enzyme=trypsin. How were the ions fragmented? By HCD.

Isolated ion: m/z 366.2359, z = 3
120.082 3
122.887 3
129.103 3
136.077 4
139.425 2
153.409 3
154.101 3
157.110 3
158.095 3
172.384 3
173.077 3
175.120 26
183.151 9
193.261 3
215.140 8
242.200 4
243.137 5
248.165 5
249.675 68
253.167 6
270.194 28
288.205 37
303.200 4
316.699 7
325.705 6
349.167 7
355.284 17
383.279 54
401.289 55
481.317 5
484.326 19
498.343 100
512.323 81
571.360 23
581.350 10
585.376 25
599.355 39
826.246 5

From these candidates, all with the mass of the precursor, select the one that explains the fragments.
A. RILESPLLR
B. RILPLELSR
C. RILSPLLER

Answer: A
Matching the b and y ions to the spectrum gives 10 for A, 3 for B and 3 for C.

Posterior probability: 99%
Assigned peaks: 157.110 = y1-H2O, 158.095 = y1-NH3, 175.120 = y1, 215.140 = LE-CO internal, 242.200 = a2, 243.137 = LE internal, 249.675 = y4++, 253.167 = b2-NH3, 270.194 = b2, 288.205 = y2, 355.284 = a3, 383.279 = b3, 401.289 = y3, 481.317 = y4-NH3, 484.326 = a4, 498.343 = y4, 512.323 = b4, 571.360 = a5, 581.350 = b5-H2O, 585.376 = y5, 599.355 = b5